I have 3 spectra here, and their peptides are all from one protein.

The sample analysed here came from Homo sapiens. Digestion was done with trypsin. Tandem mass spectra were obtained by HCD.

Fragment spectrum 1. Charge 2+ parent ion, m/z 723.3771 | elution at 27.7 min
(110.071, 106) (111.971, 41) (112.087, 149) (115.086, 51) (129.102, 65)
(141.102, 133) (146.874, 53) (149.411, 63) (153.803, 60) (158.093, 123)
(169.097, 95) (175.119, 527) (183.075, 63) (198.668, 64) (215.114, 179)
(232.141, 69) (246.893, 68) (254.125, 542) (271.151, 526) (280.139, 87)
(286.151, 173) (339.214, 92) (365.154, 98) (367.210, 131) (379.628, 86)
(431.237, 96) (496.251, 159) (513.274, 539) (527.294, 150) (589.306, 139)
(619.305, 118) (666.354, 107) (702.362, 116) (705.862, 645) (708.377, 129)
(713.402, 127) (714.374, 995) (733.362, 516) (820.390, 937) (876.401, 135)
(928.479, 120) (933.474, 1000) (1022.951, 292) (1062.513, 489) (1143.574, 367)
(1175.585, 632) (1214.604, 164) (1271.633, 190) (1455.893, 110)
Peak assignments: {"y(11)": 933.474, "precursor-H2O^2": 714.374, "y(10)": 820.390, "b(3)-NH3": 254.125, "b(5)": 513.274, "y(1)": 175.119, "b(3)": 271.151, "y(9)": 733.362, "y(12)": 1062.513, "b(13)": 1143.574, "b(15)": 1271.633, "y(2)-NH3": 215.114, "y(3)-NH3": 286.151, "b(14)": 1214.604, "b(5)-NH3": 496.251, "Imm-R-NH3": 112.087, "y(7)": 589.306, "b(4)-NH3": 367.210, "b(7)": 713.402, "y(1)-NH3": 158.093, "b(10)": 928.479, "y(14)^2": 666.354, "y(5)": 431.237, "y(2)": 232.141}
Top candidate: GGRLELSGSASGAAGR (prob. 0.99)

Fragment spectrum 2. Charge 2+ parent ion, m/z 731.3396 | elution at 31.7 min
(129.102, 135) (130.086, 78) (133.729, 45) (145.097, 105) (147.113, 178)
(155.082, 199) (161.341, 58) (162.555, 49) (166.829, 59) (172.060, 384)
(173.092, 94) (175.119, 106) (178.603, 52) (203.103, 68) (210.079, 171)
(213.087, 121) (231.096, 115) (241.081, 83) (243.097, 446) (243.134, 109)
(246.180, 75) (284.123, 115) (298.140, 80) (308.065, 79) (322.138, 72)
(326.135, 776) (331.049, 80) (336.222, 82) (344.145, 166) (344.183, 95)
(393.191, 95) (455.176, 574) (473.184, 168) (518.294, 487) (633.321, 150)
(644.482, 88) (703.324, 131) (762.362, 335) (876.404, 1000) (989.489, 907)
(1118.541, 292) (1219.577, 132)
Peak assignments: {"y(8)": 876.404, "y(9)": 989.489, "b(3)-H2O": 326.135, "b(4)-H2O": 455.176, "y(5)": 518.294, "b(2)": 243.097, "b(1)": 172.060, "y(7)": 762.362, "y(10)": 1118.541, "int. AT-H2O": 155.082, "y(1)": 147.113, "b(4)": 473.184, "b(3)": 344.145, "y(6)": 633.321, "y(1)-H2O": 129.102, "y(11)": 1219.577, "int. TE-H2O": 213.087, "int. TE": 231.096, "int. EL": 243.134, "int. AT-CO": 145.097, "int. TEL": 344.183, "int. AT": 173.092, "y(1)-NH3": 130.086, "y(2)": 246.180, "int. TE-CO": 203.103}
Top candidate: [Acetyl]-EATELNEDGSQVK (prob. 0.99)

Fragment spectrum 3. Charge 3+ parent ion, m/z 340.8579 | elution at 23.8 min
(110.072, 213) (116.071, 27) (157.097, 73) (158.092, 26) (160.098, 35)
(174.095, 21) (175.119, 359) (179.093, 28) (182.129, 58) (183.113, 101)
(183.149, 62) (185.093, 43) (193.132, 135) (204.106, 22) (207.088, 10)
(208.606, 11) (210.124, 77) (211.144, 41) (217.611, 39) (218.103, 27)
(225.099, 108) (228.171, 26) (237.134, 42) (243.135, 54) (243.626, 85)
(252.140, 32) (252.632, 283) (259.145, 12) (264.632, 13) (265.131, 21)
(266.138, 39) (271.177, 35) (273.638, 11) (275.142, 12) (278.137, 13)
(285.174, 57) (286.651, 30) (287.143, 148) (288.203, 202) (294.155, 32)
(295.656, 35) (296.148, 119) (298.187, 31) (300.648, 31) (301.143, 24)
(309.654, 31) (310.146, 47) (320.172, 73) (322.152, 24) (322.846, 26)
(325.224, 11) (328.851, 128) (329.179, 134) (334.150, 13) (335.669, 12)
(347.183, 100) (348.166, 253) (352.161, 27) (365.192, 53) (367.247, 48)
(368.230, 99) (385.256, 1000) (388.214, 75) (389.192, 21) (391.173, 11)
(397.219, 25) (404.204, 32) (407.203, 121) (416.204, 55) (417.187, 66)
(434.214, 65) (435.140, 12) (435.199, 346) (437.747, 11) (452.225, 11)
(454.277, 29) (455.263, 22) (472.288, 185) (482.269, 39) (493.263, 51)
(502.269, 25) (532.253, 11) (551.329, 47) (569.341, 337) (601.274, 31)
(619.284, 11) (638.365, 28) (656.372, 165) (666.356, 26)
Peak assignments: {"y(3)": 385.256, "y(1)": 175.119, "b(4)-NH3": 435.199, "y(5)": 569.341, "b(3)-NH3": 348.166, "Imm-H": 110.072, "y(2)": 288.203, "y(4)": 472.288, "y(6)": 656.372, "y(3)^2": 193.132, "int. HS": 225.099, "b(3)-H2O": 347.183, "y(3)-NH3": 368.230, "b(2)-H2O": 210.124, "y(7)-H2O^2": 388.214, "int. SP-CO": 157.097, "b(4)-H2O": 434.214, "int. PL-CO": 183.149, "y(5)^2": 285.174, "b(3)": 365.192, "y(3)-H2O": 367.247, "y(5)-H2O": 551.329, "b(6)-NH3^2": 310.146, "int. SP": 185.093, "int. VH": 237.134, "int. PL": 211.144, "b(4)-H2O^2": 217.611, "b(5)-H2O^2": 266.138, "y(2)-NH3": 271.177, "b(6)-H2O^2": 309.654, "y(4)-H2O": 454.277, "y(6)-H2O": 638.365, "b(4)-NH3^2": 218.103, "y(1)-NH3": 158.092, "y(7)^2": 397.219, "int. HSP": 322.152, "y(4)-NH3": 455.263, "b(3)-H2O^2": 174.095, "b(5)^2": 275.142, "b(5)-NH3": 532.253, "y(8)-H2O^2": 437.747, "b(4)": 452.225, "b(6)-NH3": 619.284, "int. HS-H2O": 207.088}
Top candidate: QVHSPSPLR (prob. 0.99)

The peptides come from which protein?
RCC1 domain-containing protein 1 (RCCD1, A6NED2).

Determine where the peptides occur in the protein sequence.
QVHSPSPLR (28-36), GGRLELSGSASGAAGR (57-72), EATELNEDGSQVK (259-271).

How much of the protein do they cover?
Of the 376 residues in the protein, the peptides cover 38, or 10%.